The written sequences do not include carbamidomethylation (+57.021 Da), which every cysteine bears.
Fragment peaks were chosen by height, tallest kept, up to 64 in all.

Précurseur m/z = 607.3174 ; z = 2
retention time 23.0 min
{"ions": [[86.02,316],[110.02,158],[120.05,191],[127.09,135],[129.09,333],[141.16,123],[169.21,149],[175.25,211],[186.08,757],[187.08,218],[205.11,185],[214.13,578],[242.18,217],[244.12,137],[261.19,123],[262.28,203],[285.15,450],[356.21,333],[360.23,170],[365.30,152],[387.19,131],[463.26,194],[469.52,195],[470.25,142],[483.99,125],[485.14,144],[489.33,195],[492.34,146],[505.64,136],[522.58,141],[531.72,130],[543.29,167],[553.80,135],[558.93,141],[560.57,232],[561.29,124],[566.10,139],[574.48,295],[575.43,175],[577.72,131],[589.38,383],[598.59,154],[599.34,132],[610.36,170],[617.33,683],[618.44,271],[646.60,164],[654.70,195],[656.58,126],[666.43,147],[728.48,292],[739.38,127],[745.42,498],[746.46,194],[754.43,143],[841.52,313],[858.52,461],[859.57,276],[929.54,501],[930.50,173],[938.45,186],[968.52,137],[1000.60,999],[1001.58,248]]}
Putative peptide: NVAALQGAEGAGR
Probability: 0.99
Modified residues: none | Intensity explained: 52% | Bonds covered: 8 of 12 | Protein match: SWI2/SNF2 ISWI-like SANT (SANT, S8GK42) | Protein positions: 584-596 | Organism: Toxoplasma gondii
Peak assignments: 175.25 y1; 360.23 y4; 489.33 y5; 617.33 y7; 745.42 y8; 858.52 y9; 929.54 y10; 1000.60 y11; 214.13 b2; 285.15 b3; 356.21 b4; 543.29 y6-NH3; 841.52 y9-NH3; 186.08 a2; 598.59 parent-H2O(2+); 86.02 immonium L/I; 618.44 y7 isotope; 746.46 y8 isotope; 859.57 y9 isotope; 930.50 y10 isotope; 1001.58 y11 isotope

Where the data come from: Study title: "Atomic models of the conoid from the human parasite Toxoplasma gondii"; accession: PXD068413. Sample: Toxoplasma gondii. The peptides come from proteins digested with trypsin. Which instrument? Orbitrap Eclipse. MS2 resolution: low (0.5 m/z tolerance).